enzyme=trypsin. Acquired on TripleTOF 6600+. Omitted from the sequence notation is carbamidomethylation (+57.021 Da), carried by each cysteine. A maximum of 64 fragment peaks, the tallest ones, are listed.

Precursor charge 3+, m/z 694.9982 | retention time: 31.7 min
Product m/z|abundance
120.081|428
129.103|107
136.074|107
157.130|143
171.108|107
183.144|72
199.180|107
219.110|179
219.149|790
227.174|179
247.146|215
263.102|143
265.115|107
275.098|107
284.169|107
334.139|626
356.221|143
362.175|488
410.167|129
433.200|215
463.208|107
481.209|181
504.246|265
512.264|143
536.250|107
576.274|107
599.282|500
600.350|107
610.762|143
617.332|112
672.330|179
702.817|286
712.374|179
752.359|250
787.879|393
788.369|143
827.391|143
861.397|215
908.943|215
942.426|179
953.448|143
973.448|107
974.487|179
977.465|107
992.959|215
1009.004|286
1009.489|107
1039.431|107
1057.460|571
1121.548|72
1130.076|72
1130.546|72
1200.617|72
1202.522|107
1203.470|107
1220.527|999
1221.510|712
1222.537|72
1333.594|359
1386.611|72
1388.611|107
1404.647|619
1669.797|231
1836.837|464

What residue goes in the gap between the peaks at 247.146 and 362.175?
The peaks are 115.029 apart, matching aspartate (D) with residue mass 115.027.

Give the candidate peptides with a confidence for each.
VFDFAVALYDDDLSNNHK
How sure: 0.99

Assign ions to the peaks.
1220.527 y10 | 219.149 a2 | 334.139 internal DFA | 1404.647 y12 | 1057.460 y9 | 599.282 y5 | 362.175 b3 | 1836.837 y16 | 120.081 imm. F | 787.879 y14 2+ | 1333.594 y11 | 702.817 y12 2+ | 752.359 y13 2+ | 861.397 y15 2+ | 247.146 b2 | 481.209 internal FDFA | 712.374 y6 | 942.426 y8 | 263.102 internal FD | 512.264 y4 | 610.762 y10 2+ | 827.391 y7 | 129.103 y1-H2O | 136.074 imm. Y | 284.169 y2 | 463.208 y8-NH3 2+ | 1039.431 y9-H2O | 1202.522 y10-H2O | 1203.470 y10-NH3 | 1386.611 y12-H2O

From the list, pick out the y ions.
y2, y4, y5, y6, y7, y8, y9, y10, y11, y12, y13, y14, y15 and y16.

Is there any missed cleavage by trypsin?
It has none.